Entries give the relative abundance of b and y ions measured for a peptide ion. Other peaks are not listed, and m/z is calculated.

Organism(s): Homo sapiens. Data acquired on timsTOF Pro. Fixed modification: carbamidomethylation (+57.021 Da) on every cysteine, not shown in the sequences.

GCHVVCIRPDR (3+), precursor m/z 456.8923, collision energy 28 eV
m/z=290.146 | rel=49 | assignment=y2;
m/z=328.696 | rel=33 | assignment=y5(2+);
m/z=355.118 | rel=29 | assignment=b3;
m/z=387.199 | rel=47 | assignment=y3;
m/z=408.711 | rel=17 | assignment=y6(2+);
m/z=413.689 | rel=46 | assignment=b7(2+);
m/z=454.187 | rel=15 | assignment=b4;
m/z=458.245 | rel=91 | assignment=y7(2+);
m/z=507.779 | rel=100 | assignment=y8(2+);
m/z=576.309 | rel=50 | assignment=y9(2+);
m/z=656.324 | rel=35 | assignment=y10(2+);
m/z=656.384 | rel=26 | assignment=y5;
m/z=713.286 | rel=29 | assignment=b6;
m/z=915.483 | rel=7 | assignment=y7

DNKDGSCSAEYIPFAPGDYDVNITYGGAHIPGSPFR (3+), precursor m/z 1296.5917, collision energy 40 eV
m/z=660.346 | rel=84 | assignment=y6;
m/z=736.886 | rel=100 | assignment=y14(2+);
m/z=773.430 | rel=32 | assignment=y7;
m/z=935.352 | rel=74 | assignment=b9;
m/z=1095.569 | rel=41 | assignment=y11;
m/z=1117.037 | rel=21 | assignment=y21(2+);
m/z=1152.556 | rel=49 | assignment=y22(2+);
m/z=1265.047 | rel=22 | assignment=b23(2+);
m/z=1274.616 | rel=38 | assignment=y24(2+);
m/z=1315.571 | rel=37 | assignment=b24(2+);
m/z=1331.158 | rel=78 | assignment=y25(2+)

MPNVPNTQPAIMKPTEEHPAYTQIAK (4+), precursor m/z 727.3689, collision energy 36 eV
m/z=331.234 | rel=17 | assignment=y3;
m/z=343.143 | rel=92 | assignment=b3;
m/z=442.212 | rel=100 | assignment=b4;
m/z=446.250 | rel=38 | assignment=y8(2+);
m/z=459.293 | rel=20 | assignment=y4;
m/z=539.265 | rel=37 | assignment=b5;
m/z=560.340 | rel=27 | assignment=y5;
m/z=579.301 | rel=50 | assignment=y10(2+);
m/z=653.308 | rel=44 | assignment=b6;
m/z=723.404 | rel=48 | assignment=y6;
m/z=742.873 | rel=65 | assignment=y13(2+);
m/z=754.355 | rel=18 | assignment=b7;
m/z=760.392 | rel=27 | assignment=b14(2+);
m/z=794.441 | rel=9 | assignment=y7;
m/z=806.920 | rel=70 | assignment=y14(2+);
m/z=872.440 | rel=30 | assignment=y15(2+);
m/z=882.414 | rel=65 | assignment=b8;
m/z=891.493 | rel=40 | assignment=y8;
m/z=928.982 | rel=33 | assignment=y16(2+);
m/z=964.501 | rel=53 | assignment=y17(2+);
m/z=1013.027 | rel=38 | assignment=y18(2+);
m/z=1050.504 | rel=17 | assignment=b10;
m/z=1077.057 | rel=19 | assignment=y19(2+);
m/z=1127.580 | rel=34 | assignment=y20(2+);
m/z=1233.128 | rel=9 | assignment=y22(2+);
m/z=1484.738 | rel=8 | assignment=y13